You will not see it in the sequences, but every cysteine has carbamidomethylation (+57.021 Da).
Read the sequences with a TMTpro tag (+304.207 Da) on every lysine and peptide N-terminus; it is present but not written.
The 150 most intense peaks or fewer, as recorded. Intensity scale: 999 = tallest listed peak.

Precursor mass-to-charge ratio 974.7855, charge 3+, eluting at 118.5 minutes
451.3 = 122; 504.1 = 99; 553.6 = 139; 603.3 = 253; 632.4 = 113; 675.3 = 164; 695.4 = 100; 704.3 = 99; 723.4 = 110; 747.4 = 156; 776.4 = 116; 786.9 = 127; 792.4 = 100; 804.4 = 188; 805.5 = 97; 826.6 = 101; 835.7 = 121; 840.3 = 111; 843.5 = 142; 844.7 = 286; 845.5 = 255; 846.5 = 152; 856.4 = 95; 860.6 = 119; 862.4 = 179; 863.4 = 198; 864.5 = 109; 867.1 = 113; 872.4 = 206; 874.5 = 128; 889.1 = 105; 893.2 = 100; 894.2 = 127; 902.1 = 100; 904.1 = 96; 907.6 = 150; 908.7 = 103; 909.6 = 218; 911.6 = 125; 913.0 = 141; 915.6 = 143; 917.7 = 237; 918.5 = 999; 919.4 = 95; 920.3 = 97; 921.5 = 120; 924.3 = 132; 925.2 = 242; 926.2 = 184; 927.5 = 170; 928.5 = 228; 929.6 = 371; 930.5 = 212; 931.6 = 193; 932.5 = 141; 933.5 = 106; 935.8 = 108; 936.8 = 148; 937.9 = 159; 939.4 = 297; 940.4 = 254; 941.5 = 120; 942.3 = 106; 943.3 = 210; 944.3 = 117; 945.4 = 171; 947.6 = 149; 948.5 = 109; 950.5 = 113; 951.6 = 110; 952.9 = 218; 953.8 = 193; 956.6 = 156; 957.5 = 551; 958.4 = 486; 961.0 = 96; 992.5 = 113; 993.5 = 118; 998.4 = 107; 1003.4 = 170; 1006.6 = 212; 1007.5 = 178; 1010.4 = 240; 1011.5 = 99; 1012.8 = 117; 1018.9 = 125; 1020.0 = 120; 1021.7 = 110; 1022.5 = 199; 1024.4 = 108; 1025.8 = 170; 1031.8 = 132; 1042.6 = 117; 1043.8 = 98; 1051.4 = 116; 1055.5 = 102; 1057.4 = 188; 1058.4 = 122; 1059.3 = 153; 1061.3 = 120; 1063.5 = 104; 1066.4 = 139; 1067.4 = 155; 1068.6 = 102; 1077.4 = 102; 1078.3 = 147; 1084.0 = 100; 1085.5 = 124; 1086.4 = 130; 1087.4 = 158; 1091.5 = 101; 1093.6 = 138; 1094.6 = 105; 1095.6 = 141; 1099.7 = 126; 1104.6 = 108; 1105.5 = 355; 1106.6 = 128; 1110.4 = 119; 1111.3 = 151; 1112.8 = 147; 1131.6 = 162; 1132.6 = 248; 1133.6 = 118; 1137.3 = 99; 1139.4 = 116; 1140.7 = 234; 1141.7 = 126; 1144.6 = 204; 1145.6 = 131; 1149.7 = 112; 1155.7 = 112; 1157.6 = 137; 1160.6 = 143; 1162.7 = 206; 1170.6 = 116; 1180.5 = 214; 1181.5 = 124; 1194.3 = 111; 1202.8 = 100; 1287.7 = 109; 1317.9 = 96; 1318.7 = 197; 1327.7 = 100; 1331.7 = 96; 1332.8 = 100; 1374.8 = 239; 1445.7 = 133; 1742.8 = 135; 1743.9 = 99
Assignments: 603.3 y5, 845.5 y7 +EL, 992.5 y8 +M(ox), 1093.6 y9 +T, 1180.5 y10 +S, 1327.7 y11 +F, 909.6 y15++, 632.4 b3 +DVL, 747.4 b4 +D, 1006.6 b6 +CV, 1105.5 b7 +V, 1742.8 b12, 915.6 b13++ +S, 1160.6 b17++, 1374.8 b21++, 846.5 y7 iso1, 1094.6 y9 iso1, 1106.6 b7 iso1, 1181.5 y10 iso1, 1743.9 b12 iso1
Interpretation: DVLDCVVDEMDFSTM(ox)ELDEALR (0.90)
Elemental formula: C116[13C]7H197N27[15N]2O46S3; Theoretical neutral mass: 2921.3305 Da; Explained intensity: 14%; Backbone bonds with an ion: 11 of 21; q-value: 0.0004; Protein: IQ motif and SEC7 domain-containing protein 1 (IQSEC1, Q6DN90); Organism: Homo sapiens; Precursor neutral mass: 2921.335 Da

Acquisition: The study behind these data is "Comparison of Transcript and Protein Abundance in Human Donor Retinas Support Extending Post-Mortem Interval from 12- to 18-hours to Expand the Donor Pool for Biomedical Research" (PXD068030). The biological material was derived from Homo sapiens. Recorded for this sample: material: retina (macular punch inferior to fovea); mixed in multiplex: post-mortem interval 12 h and 18 h, 7 donors; fraction: high pH fraction 20% acetonitrile. The sample was digested using trypsin. Measured on Orbitrap Eclipse (CID). Fragment masses are of low resolution, good to about 0.5 m/z.